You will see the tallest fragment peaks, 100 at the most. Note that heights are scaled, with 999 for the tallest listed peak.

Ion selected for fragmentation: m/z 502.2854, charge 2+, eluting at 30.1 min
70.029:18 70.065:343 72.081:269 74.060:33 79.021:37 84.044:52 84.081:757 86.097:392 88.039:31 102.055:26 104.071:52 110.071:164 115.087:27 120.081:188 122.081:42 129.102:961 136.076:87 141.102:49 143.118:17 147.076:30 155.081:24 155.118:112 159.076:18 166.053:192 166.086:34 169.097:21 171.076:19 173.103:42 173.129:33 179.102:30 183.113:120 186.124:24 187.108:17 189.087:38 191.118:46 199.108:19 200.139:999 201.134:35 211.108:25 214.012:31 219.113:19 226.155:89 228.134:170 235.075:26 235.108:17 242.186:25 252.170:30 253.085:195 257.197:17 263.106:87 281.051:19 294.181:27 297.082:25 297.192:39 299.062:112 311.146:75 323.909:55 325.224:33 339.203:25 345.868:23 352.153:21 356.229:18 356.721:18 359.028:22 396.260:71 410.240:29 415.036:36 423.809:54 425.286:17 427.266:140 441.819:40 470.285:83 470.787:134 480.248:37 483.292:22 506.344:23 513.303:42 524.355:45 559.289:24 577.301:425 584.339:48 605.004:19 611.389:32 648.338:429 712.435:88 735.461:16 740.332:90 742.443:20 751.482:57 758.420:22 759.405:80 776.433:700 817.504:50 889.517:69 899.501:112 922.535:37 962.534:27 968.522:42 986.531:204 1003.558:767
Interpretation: NIKAPKVSM[Oxidation]
Confidence in the match: 99%
Lower-ranked matches: none
Chemical formula: C43H78N12O13S
Calculated mass: 1002.5532 Da
Precursor error: +3.0 ppm
Matched intensity: 64%
Protein: Neuroblast differentiation-associated protein AHNAK (AHNAK, Q09666)
Position in protein: 1775-1783
Taxon: Homo sapiens
Observed mass: 1002.556 Da
Stretches of unproven order: none
Identified fragments:
70.065	Imm-P
72.081	Imm-V
84.081	Imm-K-NH3
86.097	Imm-L/I
102.055	y1-CH4SO+
141.102	internal-AP-CO
166.053	y1+
169.097	internal-AP
187.108	internal-VS
189.087	y2-CH4SO+
200.139	a2+
211.108	b2-NH3+
226.155	internal-PK
228.134	b2+
235.075	y2-H2O+
242.186	internal-IK
253.085	y2+
297.192	internal-KAP
325.224	internal-PKV
339.203	b3-NH3+
352.153	y3+
356.229	b3+
396.260	internal-APKV
410.240	b4-NH3+
425.286	internal-KAPK
427.266	b4+
470.285	precursor-CH4SO++
480.248	y4+
513.303	y5-CH4SO+
559.289	y5-H2O+
577.301	y5+
584.339	y6-CH4SO+
648.338	y6+
712.435	y7-CH4SO+
751.482	b7+
758.420	y7-H2O+
759.405	y7-NH3+
776.433	y7+
889.517	y8+
1003.558	precursor+

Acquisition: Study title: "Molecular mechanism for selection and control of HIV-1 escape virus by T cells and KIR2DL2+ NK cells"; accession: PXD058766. The study covers Homo sapiens and Human immunodeficiency virus 1. HLA class I-peptide complexes immunoprecipitated with W6/32 from infected cells, acid-eluted, RP-HPLC pre-fractionated into odd/even pools; nanoLC C18 60 min gradient, Q Exactive HF-X DDA, HCD. Sample details: strain: CD4.221-C*12:02; material: B lymphoblastoid cells; treatment: HIV-1 NL4-3 PolV472A infection; genotype: virus Pol V472A mutant; time: 3 days post infection; extract: HLA class I peptides (W6/32 immunoprecipitation); fraction: odd fraction pool. The peptides were analyzed without enzymatic digestion.